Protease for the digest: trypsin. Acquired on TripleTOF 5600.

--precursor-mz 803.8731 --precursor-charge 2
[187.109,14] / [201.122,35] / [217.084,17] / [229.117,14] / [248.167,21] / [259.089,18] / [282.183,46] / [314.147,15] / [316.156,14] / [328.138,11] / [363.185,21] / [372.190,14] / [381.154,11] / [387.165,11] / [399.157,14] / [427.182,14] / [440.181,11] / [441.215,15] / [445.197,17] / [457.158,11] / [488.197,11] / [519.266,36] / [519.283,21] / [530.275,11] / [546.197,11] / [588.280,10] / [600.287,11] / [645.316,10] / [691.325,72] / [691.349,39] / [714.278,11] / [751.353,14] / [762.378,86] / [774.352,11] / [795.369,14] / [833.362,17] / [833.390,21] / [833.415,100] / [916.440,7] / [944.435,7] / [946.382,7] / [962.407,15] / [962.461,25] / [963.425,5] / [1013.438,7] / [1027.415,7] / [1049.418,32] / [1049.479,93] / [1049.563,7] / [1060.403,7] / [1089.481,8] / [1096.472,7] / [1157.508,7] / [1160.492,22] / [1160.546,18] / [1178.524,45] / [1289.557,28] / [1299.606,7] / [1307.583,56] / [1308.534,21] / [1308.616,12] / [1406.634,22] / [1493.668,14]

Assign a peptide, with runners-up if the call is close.
#1 LSVEESEAAGDGVDTK - confident, 99%

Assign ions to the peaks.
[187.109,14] internal SV / [201.122,35] b2 / [217.084,17] internal ES / [229.117,14] unknown / [248.167,21] unknown / [259.089,18] unknown / [282.183,46] b3-H2O / [314.147,15] unknown / [316.156,14] unknown / [328.138,11] unknown / [363.185,21] y3 / [372.190,14] unknown / [381.154,11] unknown / [387.165,11] unknown / [399.157,14] unknown / [427.182,14] unknown / [440.181,11] unknown / [441.215,15] unknown / [445.197,17] internal SVEE / [457.158,11] unknown / [488.197,11] unknown / [519.266,36] unknown / [519.283,21] y5 / [530.275,11] unknown / [546.197,11] unknown / [588.280,10] unknown / [600.287,11] unknown / [645.316,10] b6 / [691.325,72] y7 / [691.349,39] unknown / [714.278,11] unknown / [751.353,14] unknown / [762.378,86] unknown / [774.352,11] b7 / [795.369,14] prec-NH3++ / [833.362,17] unknown / [833.390,21] y9 / [833.415,100] unknown / [916.440,7] b9 / [944.435,7] y10-H2O / [946.382,7] unknown / [962.407,15] unknown / [962.461,25] y10 / [963.425,5] unknown / [1013.438,7] unknown / [1027.415,7] unknown / [1049.418,32] unknown / [1049.479,93] y11 / [1049.563,7] unknown / [1060.403,7] unknown / [1089.481,8] unknown / [1096.472,7] unknown / [1157.508,7] unknown / [1160.492,22] y12-H2O / [1160.546,18] unknown / [1178.524,45] y12 / [1289.557,28] y13-H2O / [1299.606,7] unknown / [1307.583,56] y13 / [1308.534,21] unknown / [1308.616,12] unknown / [1406.634,22] y14 / [1493.668,14] y15